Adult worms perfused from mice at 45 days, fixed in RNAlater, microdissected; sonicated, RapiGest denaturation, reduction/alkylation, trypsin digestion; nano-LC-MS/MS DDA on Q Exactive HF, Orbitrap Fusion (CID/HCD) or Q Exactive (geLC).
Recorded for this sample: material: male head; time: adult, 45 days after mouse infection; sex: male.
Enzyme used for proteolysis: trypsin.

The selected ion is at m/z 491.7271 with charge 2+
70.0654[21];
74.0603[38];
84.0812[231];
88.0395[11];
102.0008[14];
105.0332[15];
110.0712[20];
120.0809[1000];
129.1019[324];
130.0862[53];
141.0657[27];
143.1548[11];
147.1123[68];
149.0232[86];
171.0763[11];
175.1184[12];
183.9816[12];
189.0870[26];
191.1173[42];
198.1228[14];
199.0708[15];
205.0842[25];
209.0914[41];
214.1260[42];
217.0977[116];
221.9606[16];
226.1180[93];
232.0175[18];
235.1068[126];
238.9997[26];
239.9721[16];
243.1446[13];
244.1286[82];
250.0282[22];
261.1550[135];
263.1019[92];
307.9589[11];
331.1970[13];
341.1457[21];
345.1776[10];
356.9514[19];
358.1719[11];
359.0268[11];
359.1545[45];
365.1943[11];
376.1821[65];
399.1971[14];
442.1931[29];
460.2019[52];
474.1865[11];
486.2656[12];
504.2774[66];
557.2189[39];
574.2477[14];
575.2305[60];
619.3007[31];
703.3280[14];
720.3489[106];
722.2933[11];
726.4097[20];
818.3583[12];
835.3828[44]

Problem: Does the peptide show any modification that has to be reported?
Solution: No, none to report.

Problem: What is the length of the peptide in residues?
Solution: It contains 8 residues.

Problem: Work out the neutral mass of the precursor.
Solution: From (m/z − 1.00728) × 2 we get 981.440 Da.

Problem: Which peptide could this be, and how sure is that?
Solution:
1. FDTDKDNK 0.99

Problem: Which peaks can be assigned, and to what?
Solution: 74.0603 is T immonium, 84.0812 is K-NH3 immonium, 88.0395 is D immonium, 120.0809 is F immonium, 129.1019 is y1-H2O, 130.0862 is y1-NH3, 147.1123 is y1, 235.1068 is a2, 243.1446 is y2-H2O, 244.1286 is y2-NH3, 261.1550 is y2, 263.1019 is b2, 345.1776 is int TDK, 358.1719 is y3-H2O, 359.1545 is y3-NH3, 376.1821 is y3, 460.2019 is int DTDK, 486.2656 is y4-H2O, 504.2774 is y4, 619.3007 is y5, 703.3280 is y6-NH3, 720.3489 is y6, 722.2933 is b6, 818.3583 is y7-NH3, 835.3828 is y7

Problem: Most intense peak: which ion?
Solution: m/z 120.0809 is identified as F immonium, representing the immonium ion of phenylalanine.

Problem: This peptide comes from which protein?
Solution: Tegument antigen (A12, P14202), residues 54 to 61.

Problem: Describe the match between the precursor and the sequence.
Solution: m/z calculated: 491.7274. Resulting error: -0.7 ppm.

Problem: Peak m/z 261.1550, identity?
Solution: That peak, m/z 261.1550, is y2: the last 2 residues (NK), charge 1+.